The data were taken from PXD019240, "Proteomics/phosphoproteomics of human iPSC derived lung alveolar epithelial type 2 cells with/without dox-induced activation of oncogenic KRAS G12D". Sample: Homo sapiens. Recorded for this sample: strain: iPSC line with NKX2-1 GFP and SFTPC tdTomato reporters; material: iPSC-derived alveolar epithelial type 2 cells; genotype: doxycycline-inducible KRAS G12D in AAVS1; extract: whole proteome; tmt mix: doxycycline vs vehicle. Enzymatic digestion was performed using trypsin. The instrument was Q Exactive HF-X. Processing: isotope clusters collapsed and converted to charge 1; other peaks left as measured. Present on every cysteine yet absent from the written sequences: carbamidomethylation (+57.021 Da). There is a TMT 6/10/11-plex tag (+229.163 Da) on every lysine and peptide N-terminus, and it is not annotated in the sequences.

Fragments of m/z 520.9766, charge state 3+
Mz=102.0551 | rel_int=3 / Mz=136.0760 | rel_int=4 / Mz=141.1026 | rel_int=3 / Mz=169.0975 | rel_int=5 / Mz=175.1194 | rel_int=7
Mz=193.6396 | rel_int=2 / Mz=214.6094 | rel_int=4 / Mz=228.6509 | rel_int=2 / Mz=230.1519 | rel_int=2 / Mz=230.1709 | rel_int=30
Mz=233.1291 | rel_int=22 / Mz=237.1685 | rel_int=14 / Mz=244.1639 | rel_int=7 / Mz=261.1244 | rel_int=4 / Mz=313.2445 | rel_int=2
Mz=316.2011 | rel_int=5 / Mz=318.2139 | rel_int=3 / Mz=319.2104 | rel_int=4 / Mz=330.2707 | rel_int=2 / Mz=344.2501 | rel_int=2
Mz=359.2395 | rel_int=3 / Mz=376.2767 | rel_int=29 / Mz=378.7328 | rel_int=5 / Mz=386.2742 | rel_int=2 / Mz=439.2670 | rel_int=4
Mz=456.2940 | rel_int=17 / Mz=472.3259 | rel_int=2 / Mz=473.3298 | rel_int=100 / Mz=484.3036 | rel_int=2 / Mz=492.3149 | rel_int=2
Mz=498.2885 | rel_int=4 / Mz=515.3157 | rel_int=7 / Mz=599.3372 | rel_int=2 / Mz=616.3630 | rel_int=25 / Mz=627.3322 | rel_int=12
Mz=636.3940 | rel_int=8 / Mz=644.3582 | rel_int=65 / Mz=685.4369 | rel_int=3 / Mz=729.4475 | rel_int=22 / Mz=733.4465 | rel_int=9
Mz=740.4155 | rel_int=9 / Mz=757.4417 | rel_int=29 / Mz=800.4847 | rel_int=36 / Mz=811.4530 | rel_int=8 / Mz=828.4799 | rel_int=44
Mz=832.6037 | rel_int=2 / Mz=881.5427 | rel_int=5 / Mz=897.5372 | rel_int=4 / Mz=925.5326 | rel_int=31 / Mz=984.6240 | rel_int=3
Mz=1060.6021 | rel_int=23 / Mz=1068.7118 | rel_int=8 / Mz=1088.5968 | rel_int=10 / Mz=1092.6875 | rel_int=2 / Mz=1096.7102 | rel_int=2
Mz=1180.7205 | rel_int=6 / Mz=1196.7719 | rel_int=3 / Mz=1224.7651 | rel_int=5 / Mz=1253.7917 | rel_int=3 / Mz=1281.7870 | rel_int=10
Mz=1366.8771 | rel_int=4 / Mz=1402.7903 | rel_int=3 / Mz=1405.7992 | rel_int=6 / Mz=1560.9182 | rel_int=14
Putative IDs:
1) REELAPYPK, 0.99
PTMs: only the fixed ones
Chemical formula: C66[13C]8H119N15[15N]2O19
Theoretical neutral mass: 1559.9077 Da
Precursor mass error: +0.2 ppm
Intensity explained: 80%
Bond coverage: 8 of 8
Organism: Homo sapiens
Precursor neutral mass: 1559.908 Da
Fragment ions:
102.0551: immonium E
136.0760: immonium Y
141.1026: AP-CO internal
169.0975: AP internal
193.6396: b1++
230.1709: tag ion
233.1291: PY-CO internal
237.1685: y2++
261.1244: PY internal
376.2767: y1+
386.2742: b1+
473.3298: y2+
498.2885: b2-NH3+
515.3157: b2+
616.3630: a3+
627.3322: b3-NH3+
636.3940: y3+
644.3582: b3+
729.4475: a4+
733.4465: y4+
740.4155: b4-NH3+
757.4417: b4+
800.4847: a5+
811.4530: b5-NH3+
828.4799: b5+
897.5372: a6+
925.5326: b6+
1060.6021: a7+
1088.5968: b7+
1560.9182: prec+